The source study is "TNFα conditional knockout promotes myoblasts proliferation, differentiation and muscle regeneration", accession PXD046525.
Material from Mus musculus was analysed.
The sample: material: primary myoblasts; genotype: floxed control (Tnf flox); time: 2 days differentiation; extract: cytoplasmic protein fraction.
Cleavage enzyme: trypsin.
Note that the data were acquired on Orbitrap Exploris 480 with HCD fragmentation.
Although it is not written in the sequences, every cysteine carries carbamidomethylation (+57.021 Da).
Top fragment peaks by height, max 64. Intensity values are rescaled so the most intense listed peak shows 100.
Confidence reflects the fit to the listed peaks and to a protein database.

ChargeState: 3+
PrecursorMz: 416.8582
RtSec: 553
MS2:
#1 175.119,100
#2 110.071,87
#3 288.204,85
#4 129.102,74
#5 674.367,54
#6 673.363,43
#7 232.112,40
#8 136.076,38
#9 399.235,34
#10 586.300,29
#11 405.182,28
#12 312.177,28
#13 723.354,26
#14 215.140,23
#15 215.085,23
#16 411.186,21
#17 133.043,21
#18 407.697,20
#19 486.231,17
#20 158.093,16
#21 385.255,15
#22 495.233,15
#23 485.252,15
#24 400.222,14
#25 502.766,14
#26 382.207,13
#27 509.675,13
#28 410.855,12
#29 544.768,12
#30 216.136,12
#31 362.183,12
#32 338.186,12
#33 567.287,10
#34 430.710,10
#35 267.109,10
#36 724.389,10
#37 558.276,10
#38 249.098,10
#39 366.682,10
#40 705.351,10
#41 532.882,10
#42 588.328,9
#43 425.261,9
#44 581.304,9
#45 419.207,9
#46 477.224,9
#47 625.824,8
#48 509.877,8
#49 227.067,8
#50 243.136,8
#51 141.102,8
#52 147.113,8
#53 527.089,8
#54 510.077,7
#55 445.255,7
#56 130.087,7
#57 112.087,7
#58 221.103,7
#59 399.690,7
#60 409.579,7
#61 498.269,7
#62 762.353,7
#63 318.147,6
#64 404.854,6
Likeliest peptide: CVEHHTFYR
ID confidence: confident
Modified residues: only the fixed ones | Formula: C55H77N17O15S | Matched intensity: 40% | From protein: Band 4.1-like protein 2 (Epb41l2, O70318) | Protein positions: 481-489 | Species: Mus musculus
Peak assignments:
mz,ion
175.119,y1
110.071,imm. H
232.112,a2
136.076,imm. Y
586.300,y4
723.354,y5
411.186,precursor-NH3+++
133.043,a1
486.231,y7-H2O++
158.093,y1-NH3
495.233,y7++
485.252,y3
410.855,precursor-H2O+++
544.768,y8++
362.183,y5++
338.186,y2
430.710,y6++
705.351,y5-H2O
112.087,imm. R-NH3